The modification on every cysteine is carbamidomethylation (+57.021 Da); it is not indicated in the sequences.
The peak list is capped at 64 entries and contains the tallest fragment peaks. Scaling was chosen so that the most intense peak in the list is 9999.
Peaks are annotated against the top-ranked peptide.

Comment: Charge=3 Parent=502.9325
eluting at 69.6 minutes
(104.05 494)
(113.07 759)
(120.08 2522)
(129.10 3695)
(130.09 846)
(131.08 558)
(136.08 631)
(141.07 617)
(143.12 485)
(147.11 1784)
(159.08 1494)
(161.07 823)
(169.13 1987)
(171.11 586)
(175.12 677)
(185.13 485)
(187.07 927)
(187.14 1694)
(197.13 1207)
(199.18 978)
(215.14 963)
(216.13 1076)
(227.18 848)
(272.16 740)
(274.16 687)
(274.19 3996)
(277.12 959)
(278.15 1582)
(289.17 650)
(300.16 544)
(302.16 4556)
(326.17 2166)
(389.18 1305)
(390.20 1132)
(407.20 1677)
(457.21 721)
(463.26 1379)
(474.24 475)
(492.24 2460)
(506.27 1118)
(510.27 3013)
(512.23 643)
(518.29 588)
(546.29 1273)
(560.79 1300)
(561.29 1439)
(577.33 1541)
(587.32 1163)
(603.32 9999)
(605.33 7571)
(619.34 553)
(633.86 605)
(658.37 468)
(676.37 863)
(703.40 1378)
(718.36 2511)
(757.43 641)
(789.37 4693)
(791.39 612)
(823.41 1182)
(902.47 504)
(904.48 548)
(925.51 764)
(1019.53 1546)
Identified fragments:
- imm M, 104.05
- imm F, 120.08
- y1-H2O+, 129.10
- y1-NH3+, 130.09
- y1+, 147.11
- AD-CO internal, 159.08
- PV-CO internal, 169.13
- IA internal, 185.13
- AD internal, 187.07
- PV internal, 197.13
- II-CO internal, 199.18
- b2+, 216.13
- II internal, 227.18
- FE internal, 277.12
- y2+, 278.15
- IAD internal, 300.16
- y5++, 302.16
- PVE internal, 326.17
- y3-H2O+, 389.18
- FEI internal, 390.20
- y3+, 407.20
- PVEM internal, 457.21
- b4-H2O+, 474.24
- b4+, 492.24
- y4+, 506.27
- KFEI internal, 518.29
- a5+, 577.33
- b5-H2O+, 587.32
- y5+, 603.32
- b5+, 605.33
- y7+, 789.37
- y8+, 902.47
- b8+, 904.48
Proposed peptide: SKFEIIADPVEMK
Assignment confidence: 99%
Monoisotopic mass: 1505.7800 Da
Precursor error: -2.8 ppm
Bond coverage: 9 of 12
Neutral mass: 1505.776 Da

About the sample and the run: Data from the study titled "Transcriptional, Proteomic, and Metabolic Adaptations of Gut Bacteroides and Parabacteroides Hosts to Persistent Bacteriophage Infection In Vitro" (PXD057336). The protease here was trypsin. Instrument used: Orbitrap Exploris 480. Fragmentation used: HCD.